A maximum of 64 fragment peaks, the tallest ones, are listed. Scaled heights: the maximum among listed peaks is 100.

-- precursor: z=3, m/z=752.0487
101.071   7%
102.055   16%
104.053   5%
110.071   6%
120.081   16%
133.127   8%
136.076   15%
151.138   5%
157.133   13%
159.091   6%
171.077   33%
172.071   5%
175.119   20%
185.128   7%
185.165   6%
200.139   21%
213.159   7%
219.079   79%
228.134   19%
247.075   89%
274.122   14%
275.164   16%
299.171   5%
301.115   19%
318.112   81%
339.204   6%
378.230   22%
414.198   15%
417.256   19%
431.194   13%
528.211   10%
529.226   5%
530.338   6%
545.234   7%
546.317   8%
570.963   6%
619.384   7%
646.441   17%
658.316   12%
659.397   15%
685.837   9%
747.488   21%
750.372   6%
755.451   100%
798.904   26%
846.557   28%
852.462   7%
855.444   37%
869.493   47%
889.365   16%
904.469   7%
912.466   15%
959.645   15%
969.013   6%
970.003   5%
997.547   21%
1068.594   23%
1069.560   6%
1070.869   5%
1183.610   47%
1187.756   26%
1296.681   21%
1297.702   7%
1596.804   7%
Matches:
  DMALNIGNEIDAQ(+0.98)NPQIKRI: 35%
  DMALNIGNEIDAQN(+0.98)PQIKRI: 30%
  DMALNIGNEIDAQNPQ(+0.98)IKRI: 20%
Too few site-determining ions to place the modification firmly.
Protein match: Synaptosomal-associated protein 23 (SNAP23, O00161)
Location: 168-187
Observed mass: 2253.124 Da
Ion assignments for the leading candidate:
101.071   7% (imm(Q))
102.055   16% (imm(E))
104.053   5% (imm(M))
110.071   6% (unassigned)
120.081   16% (unassigned)
133.127   8% (unassigned)
136.076   15% (unassigned)
151.138   5% (unassigned)
157.133   13% (unassigned)
159.091   6% (unassigned)
171.077   33% (unassigned)
172.071   5% (unassigned)
175.119   20% (unassigned)
185.128   7% (unassigned)
185.165   6% (unassigned)
200.139   21% (y3-NH3(2+))
213.159   7% (unassigned)
219.079   79% (a2)
228.134   19% (unassigned)
247.075   89% (b2)
274.122   14% (unassigned)
275.164   16% (unassigned)
299.171   5% (int. ALN)
301.115   19% (unassigned)
318.112   81% (b3)
339.204   6% (unassigned)
378.230   22% (unassigned)
414.198   15% (int. IGNE)
417.256   19% (unassigned)
431.194   13% (b4)
528.211   10% (b5-NH3)
529.226   5% (unassigned)
530.338   6% (unassigned)
545.234   7% (b5)
546.317   8% (unassigned)
570.963   6% (unassigned)
619.384   7% (unassigned)
646.441   17% (unassigned)
658.316   12% (b6)
659.397   15% (unassigned)
685.837   9% (unassigned)
747.488   21% (unassigned)
750.372   6% (unassigned)
755.451   100% (unassigned)
798.904   26% (y14(2+))
846.557   28% (unassigned)
852.462   7% (unassigned)
855.444   37% (y15(2+))
869.493   47% (unassigned)
889.365   16% (unassigned)
904.469   7% (unassigned)
912.466   15% (y16(2+))
959.645   15% (unassigned)
969.013   6% (y17(2+))
970.003   5% (unassigned)
997.547   21% (unassigned)
1068.594   23% (y9)
1069.560   6% (unassigned)
1070.869   5% (unassigned)
1183.610   47% (y10)
1187.756   26% (unassigned)
1296.681   21% (unassigned)
1297.702   7% (unassigned)
1596.804   7% (y14)

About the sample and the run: The sample was taken from Homo sapiens. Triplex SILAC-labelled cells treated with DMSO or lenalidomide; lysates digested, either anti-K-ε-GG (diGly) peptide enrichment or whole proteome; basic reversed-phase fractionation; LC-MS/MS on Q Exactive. Acquired with HCD fragmentation.